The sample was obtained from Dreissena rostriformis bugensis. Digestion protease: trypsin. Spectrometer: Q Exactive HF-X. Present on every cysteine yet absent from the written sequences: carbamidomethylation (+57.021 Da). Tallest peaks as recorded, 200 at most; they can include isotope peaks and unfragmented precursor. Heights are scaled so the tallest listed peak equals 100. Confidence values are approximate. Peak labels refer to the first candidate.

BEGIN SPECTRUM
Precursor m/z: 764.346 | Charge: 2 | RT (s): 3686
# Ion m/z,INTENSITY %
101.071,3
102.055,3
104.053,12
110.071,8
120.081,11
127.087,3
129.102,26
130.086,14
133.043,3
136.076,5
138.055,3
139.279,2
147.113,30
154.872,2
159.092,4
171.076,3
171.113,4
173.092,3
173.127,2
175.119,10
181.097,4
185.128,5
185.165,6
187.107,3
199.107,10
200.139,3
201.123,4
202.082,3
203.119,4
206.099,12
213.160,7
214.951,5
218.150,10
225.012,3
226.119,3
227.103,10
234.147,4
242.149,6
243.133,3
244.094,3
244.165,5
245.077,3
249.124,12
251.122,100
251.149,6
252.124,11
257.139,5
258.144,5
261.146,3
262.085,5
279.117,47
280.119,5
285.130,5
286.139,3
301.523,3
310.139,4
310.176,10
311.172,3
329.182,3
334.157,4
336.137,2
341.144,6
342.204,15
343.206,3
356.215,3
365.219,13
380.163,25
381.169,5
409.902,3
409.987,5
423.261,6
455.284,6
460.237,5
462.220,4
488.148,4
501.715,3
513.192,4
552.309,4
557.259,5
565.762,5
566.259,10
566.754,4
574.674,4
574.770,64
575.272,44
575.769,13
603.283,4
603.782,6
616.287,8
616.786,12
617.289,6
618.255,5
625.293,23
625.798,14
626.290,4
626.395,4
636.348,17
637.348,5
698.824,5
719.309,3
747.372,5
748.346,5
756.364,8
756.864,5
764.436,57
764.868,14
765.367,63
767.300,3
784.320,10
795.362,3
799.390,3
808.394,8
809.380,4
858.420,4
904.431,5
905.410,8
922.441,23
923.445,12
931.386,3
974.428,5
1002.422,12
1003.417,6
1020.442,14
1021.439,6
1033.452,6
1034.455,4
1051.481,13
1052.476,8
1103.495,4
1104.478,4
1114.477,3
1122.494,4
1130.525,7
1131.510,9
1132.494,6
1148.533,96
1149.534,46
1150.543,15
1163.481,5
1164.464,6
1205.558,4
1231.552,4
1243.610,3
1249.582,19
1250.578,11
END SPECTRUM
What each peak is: 251.122 (a2), 1148.533 (y10), 574.770 (y10^2), 279.117 (b2), 1149.534 (y10 isotope), 575.272 (y10^2 isotope), 147.113 (y1), 129.102 (y1-H2O), 380.163 (b3), 922.441 (y8), 625.293 (y11^2), 1249.582 (y11), 636.348 (y5), 1150.543 (y10 2nd isotope), 625.798 (y11^2 isotope), 130.086 (y1-NH3), 1051.481 (y9), 365.219 (y3), 575.769 (y10^2 2nd isotope), 249.124 (FT internal), 923.445 (y8 isotope), 104.053 (imm. M), 616.786 (y11-NH3^2), 252.124 (a2 isotope), 1250.578 (y11 isotope), 120.081 (imm. F), 199.107 (TP internal), 218.150 (y2), 227.103 (PE internal), 566.259 (y10-NH3^2), 1131.510 (y10-NH3), 1052.476 (y9 isotope), 808.394 (y7), 616.287 (y11-H2O^2), 905.410 (y8-NH3), 1130.525 (y10-H2O), 341.144 (PEN internal), 617.289 (y11-NH3^2 isotope), 280.119 (b2 isotope), 381.169 (b3 isotope), 565.762 (y10-H2O^2), 637.348 (y5 isotope), 904.431 (y8-H2O), 1163.481 (b10), 698.824 (y12^2), 201.123 (y2-NH3), 513.192 (PENGD internal), 181.097 (TP-H2O internal), 171.113 (TP-CO internal), 200.139 (y2-H2O), 244.094 (EN internal), 102.055 (imm. E)
Rank 1: MFTPENGDRDFAK, 99%
Modified residues: none
Theoretical neutral mass: 1526.6824 Da
Intensity explained: 61%
Backbone bonds with an ion: 10 of 12
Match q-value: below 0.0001
Residues whose order the peaks leave open: G7-D8, R9-D10